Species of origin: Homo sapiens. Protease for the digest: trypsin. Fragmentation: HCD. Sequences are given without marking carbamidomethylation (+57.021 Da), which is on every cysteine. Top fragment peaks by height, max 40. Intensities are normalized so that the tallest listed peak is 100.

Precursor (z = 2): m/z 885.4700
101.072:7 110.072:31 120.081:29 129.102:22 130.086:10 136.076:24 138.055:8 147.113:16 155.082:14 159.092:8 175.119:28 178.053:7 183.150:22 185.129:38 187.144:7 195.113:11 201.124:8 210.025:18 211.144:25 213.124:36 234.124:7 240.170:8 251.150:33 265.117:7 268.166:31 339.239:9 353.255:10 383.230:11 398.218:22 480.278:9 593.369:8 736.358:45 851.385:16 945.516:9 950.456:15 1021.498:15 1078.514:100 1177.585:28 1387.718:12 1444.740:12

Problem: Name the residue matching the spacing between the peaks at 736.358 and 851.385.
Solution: Difference 115.027, in line with aspartate (D) (residue mass 115.027).

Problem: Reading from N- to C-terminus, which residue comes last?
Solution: Arginine (R)

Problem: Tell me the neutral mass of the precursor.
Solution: 1768.925 Da; that is (m/z − 1.00728) times 2.

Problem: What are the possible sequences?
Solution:
- (ac)-AVLGPLVGAVDQGTSSTR | 0.99

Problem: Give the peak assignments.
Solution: 101.072 imm(Q) | 155.082 internal GP | 175.119 y1 | 183.150 internal PL-CO | 185.129 a2 | 195.113 b2-H2O | 211.144 internal PL | 213.124 b2 | 268.166 internal LGP | 383.230 b4 | 480.278 b5 | 593.369 b6 | 736.358 y7 | 851.385 y8 | 950.456 y9 | 1021.498 y10 | 1078.514 y11 | 1177.585 y12 | 1387.718 y14 | 1444.740 y15

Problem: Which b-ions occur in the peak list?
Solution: b2, b4, b5 and b6.

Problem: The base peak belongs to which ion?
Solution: m/z 1078.514: y11, the last 11 residues (GAVDQGTSSTR), charge 1+.